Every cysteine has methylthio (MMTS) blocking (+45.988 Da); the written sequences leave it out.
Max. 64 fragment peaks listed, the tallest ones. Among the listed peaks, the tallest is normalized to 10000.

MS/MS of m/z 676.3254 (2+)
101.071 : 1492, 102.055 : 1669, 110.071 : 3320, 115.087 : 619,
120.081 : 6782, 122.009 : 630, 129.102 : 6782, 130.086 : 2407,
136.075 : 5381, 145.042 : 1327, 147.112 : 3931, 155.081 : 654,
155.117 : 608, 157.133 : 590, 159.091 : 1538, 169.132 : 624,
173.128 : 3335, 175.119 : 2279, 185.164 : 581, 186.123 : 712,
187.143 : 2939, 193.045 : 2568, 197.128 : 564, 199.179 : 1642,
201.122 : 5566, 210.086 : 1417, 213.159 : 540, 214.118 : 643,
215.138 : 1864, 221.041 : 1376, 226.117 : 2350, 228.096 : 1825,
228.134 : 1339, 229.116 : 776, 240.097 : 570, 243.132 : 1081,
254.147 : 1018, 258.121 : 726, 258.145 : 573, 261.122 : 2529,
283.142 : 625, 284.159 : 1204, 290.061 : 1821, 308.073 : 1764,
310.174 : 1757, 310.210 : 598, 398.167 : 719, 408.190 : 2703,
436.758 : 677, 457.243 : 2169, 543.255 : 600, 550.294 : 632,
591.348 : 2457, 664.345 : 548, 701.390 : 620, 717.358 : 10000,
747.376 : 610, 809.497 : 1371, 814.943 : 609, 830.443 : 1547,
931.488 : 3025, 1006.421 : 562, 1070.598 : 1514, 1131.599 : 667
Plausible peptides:
1. ACSITIPYFYK (confidence 99%)
Modifications: only the fixed ones
Theoretical neutral mass: 1350.6352 Da
Precursor mass error: +0.8 ppm
Matched intensity: 47%
Backbone bonds with an ion: 8 of 10
Source protein: Bud site selection protein 3 (BUD3, P25558)
Species: Saccharomyces cerevisiae
Order not fixed by the main ion series: A1-C2, P7-Y8
Fragment assignments: [(717.358, "y_5"), (120.081, "immonium F"), (129.102, "y_1-18"), (136.075, "immonium Y"), (147.112, "y_1"), (931.488, "y_7"), (408.190, "internal PYF"), (193.045, "a_2"), (130.086, "y_1-17"), (457.243, "y_3"), (290.061, "b_3-18"), (308.073, "b_3"), (310.174, "y_2"), (830.443, "y_6"), (221.041, "b_2"), (1131.599, "y_9")]

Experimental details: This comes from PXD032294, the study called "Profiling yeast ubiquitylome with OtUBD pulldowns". The biological material was derived from Saccharomyces cerevisiae. Sample conditions: material: whole cell lysate, affinity pulldown eluate; medium: YPD; time: mid-exponential phase. Protein cleavage by trypsin. The measurements were made on Q Exactive.